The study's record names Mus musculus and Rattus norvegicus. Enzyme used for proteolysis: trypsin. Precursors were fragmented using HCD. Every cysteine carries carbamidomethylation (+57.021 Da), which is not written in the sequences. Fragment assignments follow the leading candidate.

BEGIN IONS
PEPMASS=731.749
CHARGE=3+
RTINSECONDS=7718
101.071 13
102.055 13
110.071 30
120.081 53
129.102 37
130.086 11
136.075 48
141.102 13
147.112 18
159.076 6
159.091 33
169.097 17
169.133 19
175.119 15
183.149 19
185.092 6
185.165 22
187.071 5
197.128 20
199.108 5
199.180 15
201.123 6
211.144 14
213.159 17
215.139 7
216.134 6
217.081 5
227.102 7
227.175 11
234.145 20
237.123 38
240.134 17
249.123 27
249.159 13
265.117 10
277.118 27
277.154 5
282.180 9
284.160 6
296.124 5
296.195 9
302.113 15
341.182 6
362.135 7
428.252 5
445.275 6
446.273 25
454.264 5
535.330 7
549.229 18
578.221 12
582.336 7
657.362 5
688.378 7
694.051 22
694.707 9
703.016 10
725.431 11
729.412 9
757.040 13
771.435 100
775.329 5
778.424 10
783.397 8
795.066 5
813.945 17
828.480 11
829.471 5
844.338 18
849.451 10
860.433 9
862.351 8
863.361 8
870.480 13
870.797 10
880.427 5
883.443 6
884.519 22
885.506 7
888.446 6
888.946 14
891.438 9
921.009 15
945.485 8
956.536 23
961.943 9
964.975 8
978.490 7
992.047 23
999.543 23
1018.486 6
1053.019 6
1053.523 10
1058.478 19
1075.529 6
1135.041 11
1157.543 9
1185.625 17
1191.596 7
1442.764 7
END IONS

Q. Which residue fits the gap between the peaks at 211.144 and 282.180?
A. The step is 71.036; alanine (A) has residue mass 71.037 and matches it.

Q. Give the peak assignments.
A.
- 147.112: y1 +K
- 445.275: y4 +NAL
- 582.336: y5 +H
- 828.480: y7 +VF
- 535.330: y9^2 +LK
- 657.362: y11^2 +ED
- 1442.764: y12 +E
- 778.424: y13^2 +L
- 813.945: y14^2 +A
- 870.480: y15^2 +L
- 921.009: y16^2 +T
- 992.047: y18^2 +AA
- 694.051: y19^3 +P
- 211.144: b2 +LP
- 282.180: b3 +A
- 454.264: b5 +AT
- 129.102: y1-H2O
- 130.086: y1-NH3
- 428.252: y4-NH3
- 183.149: a2
- 240.134: int(PAA)
- 341.182: int(PAAT)
- 102.055: imm(E)
- 110.071: imm(H)
- 120.081: imm(F)
- 829.471: y7 iso1

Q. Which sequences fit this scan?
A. {"LPAATLALEEDLKVFHNALK": "99%"}
Apparently also in the isolation window: FEWDLPLDGTLR, 2+, precursor 731.37. Ions: y1 175.119, b2 277.118, y4 446.273, b4 578.221, y7 771.435, y8 884.519, y9 999.543, y10 1185.625